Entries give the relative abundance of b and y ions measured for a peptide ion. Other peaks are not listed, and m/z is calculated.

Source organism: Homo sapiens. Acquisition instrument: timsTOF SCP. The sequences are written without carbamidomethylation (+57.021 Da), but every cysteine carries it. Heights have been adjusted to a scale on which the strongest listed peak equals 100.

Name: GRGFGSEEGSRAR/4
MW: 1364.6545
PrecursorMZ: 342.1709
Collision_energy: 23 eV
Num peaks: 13
271.151 10 b3
273.659 64 y5++
338.180 100 y6++
402.702 67 y7++
446.218 30 y8++
474.728 77 y9++
475.241 55 b5
489.289 87 y4
546.311 38 y5
562.273 56 b6
596.279 10 b12++
675.353 53 y6
691.316 91 b7

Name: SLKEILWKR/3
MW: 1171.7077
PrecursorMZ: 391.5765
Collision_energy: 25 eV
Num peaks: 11
303.214 70 y2
329.218 46 b3
358.234 39 y5++
458.261 63 b4
486.803 57 y7++
489.293 100 y3
571.345 45 b5
602.377 57 y4
684.429 22 b6
715.461 39 y5
844.504 43 y6

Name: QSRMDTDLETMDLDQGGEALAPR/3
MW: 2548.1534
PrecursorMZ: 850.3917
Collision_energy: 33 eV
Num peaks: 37
272.172 83 y2
343.209 64 y3
372.199 43 b3
449.741 57 y9++
456.293 77 y4
474.216 58 b8++
503.239 37 b4
507.254 41 y10++
527.330 72 y5
538.737 76 b9++
589.261 33 b10++
618.266 66 b5
621.310 30 y12++
654.782 31 b11++
656.373 35 y6
686.830 77 y13++
712.295 42 b12++
713.394 48 y7
719.314 70 b6
737.354 62 y14++
768.837 48 b13++
770.416 100 y8
801.875 42 y15++
826.351 49 b14++
834.341 37 b7
890.380 6 b15++
898.474 35 y9
918.891 42 b16++
947.401 48 b17++
947.425 40 b8
1011.923 28 b18++
1013.501 55 y10
1047.441 44 b19++
1076.468 41 b9
1126.585 45 y11
1139.502 29 b21++
1241.612 32 y12

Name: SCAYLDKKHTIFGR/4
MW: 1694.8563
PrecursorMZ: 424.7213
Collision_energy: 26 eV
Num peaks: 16
232.140 19 y2
319.107 21 b3
365.703 100 y6++
379.209 68 y3
429.751 61 y7++
492.293 37 y4
493.798 18 y8++
551.312 48 y9++
593.341 94 y5
607.854 40 y10++
689.385 61 y11++
724.904 47 y12++
730.399 46 y6
761.380 36 b13++
858.494 30 y7
1101.616 6 y9

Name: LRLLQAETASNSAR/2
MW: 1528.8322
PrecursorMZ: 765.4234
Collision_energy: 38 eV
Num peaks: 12
383.277 63 b3
447.231 75 y4
496.361 100 b4
624.419 47 b5
695.456 48 b6
706.348 43 y7
824.499 26 b7
906.428 28 y9
925.547 62 b8
1147.570 43 y11
1197.659 55 b11
1355.728 24 b13

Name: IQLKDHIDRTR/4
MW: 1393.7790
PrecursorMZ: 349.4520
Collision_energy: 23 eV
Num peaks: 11
216.638 42 y3++
276.167 28 y2
330.693 61 y5++
355.234 44 b3
399.222 46 y6++
432.268 29 y3
456.736 100 y7++
520.783 63 y8++
577.325 55 y9++
660.379 27 y5
1153.644 8 y9

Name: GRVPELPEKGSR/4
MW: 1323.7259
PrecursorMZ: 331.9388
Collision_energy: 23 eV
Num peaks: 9
214.130 42 b2
313.198 100 b3
319.172 50 y3
337.185 50 y6++
410.251 37 b4
447.267 45 y4
539.294 71 b5
576.310 18 y5
673.363 34 y6